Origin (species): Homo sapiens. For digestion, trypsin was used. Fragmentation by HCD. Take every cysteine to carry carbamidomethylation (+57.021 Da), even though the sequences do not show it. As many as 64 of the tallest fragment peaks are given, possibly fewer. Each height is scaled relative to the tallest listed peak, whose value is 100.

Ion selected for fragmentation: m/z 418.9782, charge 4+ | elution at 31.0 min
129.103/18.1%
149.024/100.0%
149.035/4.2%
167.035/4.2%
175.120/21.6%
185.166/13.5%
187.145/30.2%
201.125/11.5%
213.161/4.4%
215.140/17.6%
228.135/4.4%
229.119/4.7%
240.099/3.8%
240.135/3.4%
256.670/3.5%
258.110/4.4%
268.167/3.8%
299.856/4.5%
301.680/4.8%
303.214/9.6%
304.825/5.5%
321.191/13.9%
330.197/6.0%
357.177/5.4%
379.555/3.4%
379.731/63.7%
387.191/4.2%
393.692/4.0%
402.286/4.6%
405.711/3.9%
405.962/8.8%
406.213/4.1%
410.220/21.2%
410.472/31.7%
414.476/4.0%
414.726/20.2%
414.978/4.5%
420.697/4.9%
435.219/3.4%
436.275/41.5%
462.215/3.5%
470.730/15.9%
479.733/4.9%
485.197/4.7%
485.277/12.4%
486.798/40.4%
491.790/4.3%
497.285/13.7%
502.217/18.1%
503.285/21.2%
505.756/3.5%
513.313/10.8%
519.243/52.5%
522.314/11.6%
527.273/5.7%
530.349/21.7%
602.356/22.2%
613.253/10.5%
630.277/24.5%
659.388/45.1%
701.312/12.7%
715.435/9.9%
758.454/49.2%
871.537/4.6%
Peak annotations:
mz,ion
175.120,y1
185.166,LV-CO internal
187.145,TL-CO internal
201.125,VE-CO internal
213.161,LV internal
215.140,TL internal
228.135,QV internal
229.119,VE internal
240.099,EQ-H2O internal
240.135,b2-H2O
258.110,EQ internal
303.214,y2
321.191,y5-H2O++
330.197,y5++
357.177,VEQ internal
379.731,y6++
387.191,b3
402.286,y3
414.476,precursor-H2O++++
414.726,precursor-NH3++++
414.978,precursor-NH3++++ M+1
436.275,y7++
485.197,b4-NH3
485.277,EQVK internal
486.798,y8++
502.217,b4
513.313,y4-NH3
522.314,y9++
530.349,y4
613.253,b5-NH3
630.277,b5
659.388,y5
701.312,b6
758.454,y6
871.537,y7
Sequence: KEEDQATLVEQVKR (prob. 99%)
Modifications: none; Monoisotopic mass: 1671.8792 Da; Mass error: +2.7 ppm; Backbone bonds with an ion: 11 of 13; Species: Homo sapiens; Precursor neutral mass: 1671.884 Da; Order taken from the database: K1-E3